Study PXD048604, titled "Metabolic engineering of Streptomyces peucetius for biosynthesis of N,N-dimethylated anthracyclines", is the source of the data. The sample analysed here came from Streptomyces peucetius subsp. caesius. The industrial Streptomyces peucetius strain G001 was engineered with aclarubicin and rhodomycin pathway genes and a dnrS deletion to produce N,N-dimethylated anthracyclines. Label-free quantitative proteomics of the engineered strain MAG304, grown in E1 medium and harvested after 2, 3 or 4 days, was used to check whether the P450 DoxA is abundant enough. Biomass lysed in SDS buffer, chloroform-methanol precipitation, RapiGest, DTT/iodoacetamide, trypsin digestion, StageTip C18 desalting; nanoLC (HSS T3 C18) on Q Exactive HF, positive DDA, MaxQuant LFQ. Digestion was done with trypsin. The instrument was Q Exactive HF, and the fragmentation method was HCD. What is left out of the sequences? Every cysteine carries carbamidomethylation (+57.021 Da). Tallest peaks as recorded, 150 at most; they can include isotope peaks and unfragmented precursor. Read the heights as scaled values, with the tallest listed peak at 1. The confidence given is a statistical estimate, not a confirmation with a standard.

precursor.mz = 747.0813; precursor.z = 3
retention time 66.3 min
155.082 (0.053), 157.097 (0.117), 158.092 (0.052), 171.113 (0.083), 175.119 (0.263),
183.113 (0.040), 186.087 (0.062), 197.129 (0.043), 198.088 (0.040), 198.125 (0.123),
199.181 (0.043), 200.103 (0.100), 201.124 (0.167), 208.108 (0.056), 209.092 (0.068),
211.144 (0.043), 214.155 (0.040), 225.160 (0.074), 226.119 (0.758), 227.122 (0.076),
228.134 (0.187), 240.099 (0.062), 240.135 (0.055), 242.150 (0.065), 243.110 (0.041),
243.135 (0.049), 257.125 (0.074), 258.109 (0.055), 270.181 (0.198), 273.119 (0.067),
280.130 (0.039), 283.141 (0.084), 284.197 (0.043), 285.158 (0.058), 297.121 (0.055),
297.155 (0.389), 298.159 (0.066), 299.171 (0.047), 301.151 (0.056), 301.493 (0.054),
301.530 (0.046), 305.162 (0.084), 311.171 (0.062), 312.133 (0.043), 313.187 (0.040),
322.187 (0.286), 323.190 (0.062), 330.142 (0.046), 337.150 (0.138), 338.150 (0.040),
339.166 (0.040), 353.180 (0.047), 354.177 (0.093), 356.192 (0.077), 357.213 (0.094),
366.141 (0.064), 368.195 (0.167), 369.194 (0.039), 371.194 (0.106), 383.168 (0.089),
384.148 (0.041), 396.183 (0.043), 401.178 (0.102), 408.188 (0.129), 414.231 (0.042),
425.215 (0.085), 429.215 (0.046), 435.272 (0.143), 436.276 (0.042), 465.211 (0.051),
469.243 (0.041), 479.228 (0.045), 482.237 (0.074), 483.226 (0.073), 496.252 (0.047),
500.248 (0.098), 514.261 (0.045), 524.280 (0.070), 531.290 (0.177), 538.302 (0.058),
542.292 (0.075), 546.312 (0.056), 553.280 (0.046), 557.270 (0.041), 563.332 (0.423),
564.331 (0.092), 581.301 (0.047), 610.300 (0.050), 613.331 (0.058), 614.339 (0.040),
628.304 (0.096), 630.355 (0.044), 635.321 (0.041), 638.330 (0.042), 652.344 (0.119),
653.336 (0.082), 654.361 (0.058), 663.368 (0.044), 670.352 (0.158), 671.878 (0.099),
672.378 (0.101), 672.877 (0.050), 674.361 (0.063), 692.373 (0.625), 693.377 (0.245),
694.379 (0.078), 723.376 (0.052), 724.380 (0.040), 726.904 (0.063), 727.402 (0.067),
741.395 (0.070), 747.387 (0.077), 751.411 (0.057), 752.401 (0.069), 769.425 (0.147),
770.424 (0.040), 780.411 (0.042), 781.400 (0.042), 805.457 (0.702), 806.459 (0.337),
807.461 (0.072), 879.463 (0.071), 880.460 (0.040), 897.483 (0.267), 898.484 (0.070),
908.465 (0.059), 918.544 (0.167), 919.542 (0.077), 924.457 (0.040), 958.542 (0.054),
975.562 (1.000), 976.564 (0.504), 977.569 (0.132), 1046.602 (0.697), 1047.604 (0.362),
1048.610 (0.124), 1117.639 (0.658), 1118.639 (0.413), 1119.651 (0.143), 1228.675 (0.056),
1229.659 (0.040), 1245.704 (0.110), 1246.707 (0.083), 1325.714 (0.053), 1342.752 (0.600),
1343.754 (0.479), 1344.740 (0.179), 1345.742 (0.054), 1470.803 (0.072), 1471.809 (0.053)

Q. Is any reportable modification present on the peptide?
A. Negative.

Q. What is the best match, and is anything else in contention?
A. GVISGQGAVQPQAAGLLEQIFR (firm)

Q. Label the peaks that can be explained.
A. b2 (157.097) | y1-NH3 (158.092) | int. AV (171.113) | y1 (175.119) | int. IS-H2O (183.113) | int. GQ (186.087) | int. QP-CO (198.125) | int. QA (200.103) | int. IS (201.124) | int. QI-CO (214.155) | int. QP (226.119) | int. QP isotope (227.122) | int. VQ (228.134) | int. EQ-H2O (240.099) | int. QI (242.150) | int. GQG (243.110) | int. LE (243.135) | int. QGA (257.125) | int. EQ (258.109) | b3 (270.181) | int. SGQ (273.119) | int. GLL (284.197) | int. PQA (297.155) | int. PQA isotope (298.159) | int. AVQ (299.171) | y2-NH3 (305.162) | int. AAGL (313.187) | y2 (322.187) | y2 isotope (323.190) | int. SGQG (330.142) | int. LEQ-H2O (353.180) | int. QPQ (354.177) | int. QGAV (356.192) | b4 (357.213) | int. PQAA (368.195) | int. PQAA isotope (369.194) | int. LEQ (371.194) | b5 (414.231) | int. QPQA (425.215) | y3 (435.272) | y3 isotope (436.276) | b6-H2O (524.280) | int. PQAAGL (538.302) | b6 (542.292) | y4 (563.332) | y4 isotope (564.331) | b7-H2O (581.301) | b8-H2O (652.344) | y12-NH3++ (663.368) | b8 (670.352) | y12++ (671.878) | y12++ isotope (672.378) | y12++ 2nd isotope (672.877) | y5-H2O (674.361) | y5 (692.373) | y5 isotope (693.377) | y5 2nd isotope (694.379) | y13-H2O++ (726.904) | y13-NH3++ (727.402) | precursor-NH3+++ (741.395) | b9-H2O (751.411) | b9-NH3 (752.401) | b9 (769.425) | b9 isotope (770.424) | y6 (805.457) | y6 isotope (806.459) | y6 2nd isotope (807.461) | b10-H2O (879.463) | b10-H2O isotope (880.460) | b10 (897.483) | b10 isotope (898.484) | y7 (918.544) | y7 isotope (919.542) | y8-NH3 (958.542) | y8 (975.562) | y8 isotope (976.564) | y8 2nd isotope (977.569) | y9 (1046.602) | y9 isotope (1047.604) | y9 2nd isotope (1048.610) | y10 (1117.639) | y10 isotope (1118.639) | y10 2nd isotope (1119.651) | y11-NH3 (1228.675) | y11 (1245.704) | y11 isotope (1246.707) | y12-NH3 (1325.714) | y12 (1342.752) | y12 isotope (1343.754) | y13 (1470.803) | y13 isotope (1471.809)

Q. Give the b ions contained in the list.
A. b2, b3, b4, b5, b6, b8, b9 and b10.

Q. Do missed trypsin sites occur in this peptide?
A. The peptide contains none.